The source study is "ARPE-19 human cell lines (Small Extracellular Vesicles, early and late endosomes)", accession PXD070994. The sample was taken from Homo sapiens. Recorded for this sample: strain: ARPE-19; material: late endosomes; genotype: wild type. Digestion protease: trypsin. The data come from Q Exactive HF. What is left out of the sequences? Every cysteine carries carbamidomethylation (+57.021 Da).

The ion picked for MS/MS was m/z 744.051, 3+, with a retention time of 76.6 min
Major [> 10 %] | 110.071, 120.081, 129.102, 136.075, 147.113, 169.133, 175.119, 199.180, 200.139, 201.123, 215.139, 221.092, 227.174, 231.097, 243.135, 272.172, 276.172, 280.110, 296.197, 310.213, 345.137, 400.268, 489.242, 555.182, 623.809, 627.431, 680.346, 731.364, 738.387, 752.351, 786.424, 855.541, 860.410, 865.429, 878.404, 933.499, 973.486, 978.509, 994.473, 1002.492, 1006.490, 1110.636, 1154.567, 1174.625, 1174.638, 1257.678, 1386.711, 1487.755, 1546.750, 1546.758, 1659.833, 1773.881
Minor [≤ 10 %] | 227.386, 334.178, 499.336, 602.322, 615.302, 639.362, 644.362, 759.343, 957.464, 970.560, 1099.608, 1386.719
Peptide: ILTENLCEGTEDLDKVKPR (prob. 99%)
PTMs: only the fixed ones; Calculated monoisotopic mass: 2229.1311 Da; Share of listed intensity explained: 35%; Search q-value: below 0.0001; Protein: Intermembrane lipid transfer protein VPS13C (VPS13C, Q709C8); Organism: Homo sapiens; Neutral mass: 2229.131 Da; Order taken from the database: T3-E4, G9-T10, L13-D14
What each peak is:
- a2, 199.180
- y11, 1257.678
- y2, 272.172
- y13, 1546.750
- y17^2, 1002.492
- y1, 175.119
- b2, 227.174
- y3, 400.268
- y15, 1773.881
- y14, 1659.833
- y5, 627.431
- y7, 855.541
- b3-18, 310.213
- y8, 970.560
- y12, 1386.719
- y4, 499.336
- y9, 1099.608
Probably mixed in: IATETDQIGSEIIEELGEQR [z=3] - y4 489.242, y5 602.322, y6 731.364, y7 860.410